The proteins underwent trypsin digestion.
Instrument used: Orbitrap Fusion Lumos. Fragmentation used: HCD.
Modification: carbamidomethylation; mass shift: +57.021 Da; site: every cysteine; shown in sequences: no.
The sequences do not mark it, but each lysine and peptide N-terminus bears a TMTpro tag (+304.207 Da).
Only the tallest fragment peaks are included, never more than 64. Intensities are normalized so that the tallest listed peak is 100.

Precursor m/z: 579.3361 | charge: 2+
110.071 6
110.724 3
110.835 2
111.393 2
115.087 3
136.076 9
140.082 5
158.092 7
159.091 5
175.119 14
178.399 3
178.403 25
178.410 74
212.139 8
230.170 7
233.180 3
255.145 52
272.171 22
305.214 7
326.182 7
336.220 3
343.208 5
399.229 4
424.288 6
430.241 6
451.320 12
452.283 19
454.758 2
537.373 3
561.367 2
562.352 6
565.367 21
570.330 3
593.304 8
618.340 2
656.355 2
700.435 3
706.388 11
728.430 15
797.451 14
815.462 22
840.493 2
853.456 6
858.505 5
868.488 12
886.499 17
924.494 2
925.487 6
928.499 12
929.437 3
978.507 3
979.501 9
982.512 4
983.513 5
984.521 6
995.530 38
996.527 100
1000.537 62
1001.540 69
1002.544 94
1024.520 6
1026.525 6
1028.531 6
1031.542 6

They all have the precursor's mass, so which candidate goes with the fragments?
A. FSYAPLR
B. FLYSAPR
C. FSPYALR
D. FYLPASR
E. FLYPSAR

B - FLYSAPR. How many b and y ions match? 3 for A, 11 for B, 3 for C, 6 for D and 7 for E.

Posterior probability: 99%
What each peak is:
m/z 136.08: immonium Y
m/z 158.09: y1-NH3
m/z 175.12: y1
m/z 255.15: y2-NH3
m/z 272.17: y2
m/z 305.21: tag ion
m/z 326.18: y3-NH3
m/z 343.21: y3
m/z 424.29: a1
m/z 430.24: y4
m/z 452.28: b1
m/z 537.37: a2
m/z 565.37: b2
m/z 570.33: p-H2O++
m/z 593.30: y5
m/z 700.44: a3
m/z 706.39: y6
m/z 728.43: b3
m/z 797.45: b4-H2O
m/z 815.46: b4
m/z 858.51: a5
m/z 868.49: b5-H2O
m/z 886.50: b5